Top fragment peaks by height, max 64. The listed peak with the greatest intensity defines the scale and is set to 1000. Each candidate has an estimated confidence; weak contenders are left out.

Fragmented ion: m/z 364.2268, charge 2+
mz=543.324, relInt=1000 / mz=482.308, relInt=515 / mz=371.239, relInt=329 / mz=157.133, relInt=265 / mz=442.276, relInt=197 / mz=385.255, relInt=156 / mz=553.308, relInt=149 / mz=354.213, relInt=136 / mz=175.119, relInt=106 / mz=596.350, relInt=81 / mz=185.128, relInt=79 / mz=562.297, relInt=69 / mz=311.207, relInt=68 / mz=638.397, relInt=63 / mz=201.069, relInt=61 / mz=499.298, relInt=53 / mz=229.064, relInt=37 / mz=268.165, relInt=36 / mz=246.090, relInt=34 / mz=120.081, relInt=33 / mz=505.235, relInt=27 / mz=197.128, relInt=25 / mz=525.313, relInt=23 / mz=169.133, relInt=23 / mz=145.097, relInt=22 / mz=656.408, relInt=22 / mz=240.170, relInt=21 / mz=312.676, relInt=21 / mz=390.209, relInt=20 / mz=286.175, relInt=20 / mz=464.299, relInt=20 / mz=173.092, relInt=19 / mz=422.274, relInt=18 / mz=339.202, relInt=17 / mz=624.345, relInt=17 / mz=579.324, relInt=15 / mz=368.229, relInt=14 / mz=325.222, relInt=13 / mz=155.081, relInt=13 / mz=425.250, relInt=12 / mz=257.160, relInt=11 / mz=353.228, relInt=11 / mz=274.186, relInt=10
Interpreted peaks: 175.119 (y1 +R), 274.186 (y2 +V), 371.239 (y3 +P), 442.276 (y4 +A), 543.324 (y5 +T), 656.408 (y6 +L), 185.128 (b2 +AL), 286.175 (b3 +T), 257.160 (y2-NH3), 353.228 (y3-H2O), 354.213 (y3-NH3), 425.250 (y4-NH3), 525.313 (y5-H2O), 638.397 (y6-H2O), 268.165 (b3-H2O), 339.202 (b4-H2O), 157.133 (a2), 145.097 (int(TA-CO)), 155.081 (int(TA-H2O)), 169.133 (int(PV-CO)), 173.092 (int(TA)), 197.128 (int(PV))
Ranking:
#1 ALTAPVR - 99%
Mass error: +0.3 ppm; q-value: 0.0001; Neutral mass: 726.439 Da; Order not shown by the fragments: none

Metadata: Species sampled: Staphylococcus aureus. The sample: extract: insoluble protein fraction, trypsin digest. Digestion of the proteins employed trypsin. Run on Q Exactive.